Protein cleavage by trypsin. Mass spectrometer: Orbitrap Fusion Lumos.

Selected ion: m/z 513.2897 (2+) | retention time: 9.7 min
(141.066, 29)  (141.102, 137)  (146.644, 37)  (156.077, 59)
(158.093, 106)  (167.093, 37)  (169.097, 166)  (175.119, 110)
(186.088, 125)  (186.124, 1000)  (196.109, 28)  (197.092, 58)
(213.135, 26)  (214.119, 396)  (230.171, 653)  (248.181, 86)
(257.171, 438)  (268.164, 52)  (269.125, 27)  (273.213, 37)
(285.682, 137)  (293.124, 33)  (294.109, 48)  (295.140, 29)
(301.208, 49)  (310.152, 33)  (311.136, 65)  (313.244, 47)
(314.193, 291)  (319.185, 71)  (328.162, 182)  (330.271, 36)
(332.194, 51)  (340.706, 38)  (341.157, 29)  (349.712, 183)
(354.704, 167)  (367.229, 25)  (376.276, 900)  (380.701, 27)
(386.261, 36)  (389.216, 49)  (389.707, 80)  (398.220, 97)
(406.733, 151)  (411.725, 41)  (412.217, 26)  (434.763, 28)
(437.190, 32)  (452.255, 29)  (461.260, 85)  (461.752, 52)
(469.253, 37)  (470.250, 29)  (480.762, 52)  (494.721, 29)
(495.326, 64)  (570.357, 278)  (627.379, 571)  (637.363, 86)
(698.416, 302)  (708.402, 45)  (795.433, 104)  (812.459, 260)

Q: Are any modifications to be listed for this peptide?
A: Yes, this peptide has a TMT 6/10/11-plex tag on K8.

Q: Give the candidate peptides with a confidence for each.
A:
  NVNAGGHK(+229.16): confident

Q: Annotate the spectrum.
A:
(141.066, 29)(?)  (141.102, 137)(?)  (146.644, 37)(?)  (156.077, 59)(?)
(158.093, 106)(int. NA-CO)  (167.093, 37)(?)  (169.097, 166)(?)  (175.119, 110)(?)
(186.088, 125)(int. NA)  (186.124, 1000)(a2)  (196.109, 28)(b2-H2O)  (197.092, 58)(b2-NH3)
(213.135, 26)(?)  (214.119, 396)(b2)  (230.171, 653)(tag ion)  (248.181, 86)(?)
(257.171, 438)(?)  (268.164, 52)(?)  (269.125, 27)(?)  (273.213, 37)(?)
(285.682, 137)(?)  (293.124, 33)(?)  (294.109, 48)(?)  (295.140, 29)(?)
(301.208, 49)(?)  (310.152, 33)(b3-H2O)  (311.136, 65)(b3-NH3)  (313.244, 47)(?)
(314.193, 291)(y4++)  (319.185, 71)(?)  (328.162, 182)(b3)  (330.271, 36)(?)
(332.194, 51)(?)  (340.706, 38)(?)  (341.157, 29)(?)  (349.712, 183)(y5++)
(354.704, 167)(?)  (367.229, 25)(?)  (376.276, 900)(y1)  (380.701, 27)(?)
(386.261, 36)(?)  (389.216, 49)(?)  (389.707, 80)(?)  (398.220, 97)(y6-NH3++)
(406.733, 151)(y6++)  (411.725, 41)(?)  (412.217, 26)(?)  (434.763, 28)(?)
(437.190, 32)(?)  (452.255, 29)(?)  (461.260, 85)(?)  (461.752, 52)(?)
(469.253, 37)(?)  (470.250, 29)(?)  (480.762, 52)(?)  (494.721, 29)(?)
(495.326, 64)(y2-H2O)  (570.357, 278)(y3)  (627.379, 571)(y4)  (637.363, 86)(?)
(698.416, 302)(y5)  (708.402, 45)(?)  (795.433, 104)(y6-NH3)  (812.459, 260)(y6)

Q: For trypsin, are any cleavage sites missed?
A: Missed cleavages: none.

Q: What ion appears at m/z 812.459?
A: Peak at m/z 812.459, assigned y6: the last 6 residues (NAGGHK), charge 1+.

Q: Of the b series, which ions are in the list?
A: b2 and b3.